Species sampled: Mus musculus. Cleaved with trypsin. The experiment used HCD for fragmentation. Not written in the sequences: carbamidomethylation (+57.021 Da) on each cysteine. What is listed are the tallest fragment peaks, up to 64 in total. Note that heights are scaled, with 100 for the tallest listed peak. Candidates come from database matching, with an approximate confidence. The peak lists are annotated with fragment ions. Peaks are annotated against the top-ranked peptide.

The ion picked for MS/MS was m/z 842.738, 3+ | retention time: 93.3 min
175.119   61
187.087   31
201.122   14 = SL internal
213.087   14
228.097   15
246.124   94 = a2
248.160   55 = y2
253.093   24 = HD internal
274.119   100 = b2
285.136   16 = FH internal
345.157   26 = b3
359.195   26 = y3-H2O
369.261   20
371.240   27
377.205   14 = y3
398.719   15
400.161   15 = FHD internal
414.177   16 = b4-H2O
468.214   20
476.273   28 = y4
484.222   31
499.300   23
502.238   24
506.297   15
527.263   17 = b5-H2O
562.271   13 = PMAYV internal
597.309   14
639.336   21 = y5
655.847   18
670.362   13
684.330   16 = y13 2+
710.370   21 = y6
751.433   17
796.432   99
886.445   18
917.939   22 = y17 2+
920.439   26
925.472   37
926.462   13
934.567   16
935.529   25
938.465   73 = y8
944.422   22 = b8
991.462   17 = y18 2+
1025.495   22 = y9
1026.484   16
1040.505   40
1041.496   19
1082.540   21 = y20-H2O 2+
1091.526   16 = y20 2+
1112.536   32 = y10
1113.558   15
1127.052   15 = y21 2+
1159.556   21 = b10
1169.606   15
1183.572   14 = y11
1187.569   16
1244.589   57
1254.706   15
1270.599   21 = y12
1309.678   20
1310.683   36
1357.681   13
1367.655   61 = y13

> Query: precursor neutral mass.
Using (m/z − 1.00728) × 3, the mass is 2525.192 Da.

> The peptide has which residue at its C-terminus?
Lysine, written K.

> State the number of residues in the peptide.
The peptide is 23 residues long.

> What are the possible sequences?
{"SWASLFHDSKPSASSPMAYVETK": "99%"}

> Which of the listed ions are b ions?
b2, b3, b8 and b10.

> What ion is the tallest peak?
m/z 274.119 is assigned as b2, that is, the first 2 residues (SW), charge 1+.

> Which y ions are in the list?
y2, y3, y4, y5, y6, y8, y9, y10, y11, y12, y13, y17, y18, y20 and y21.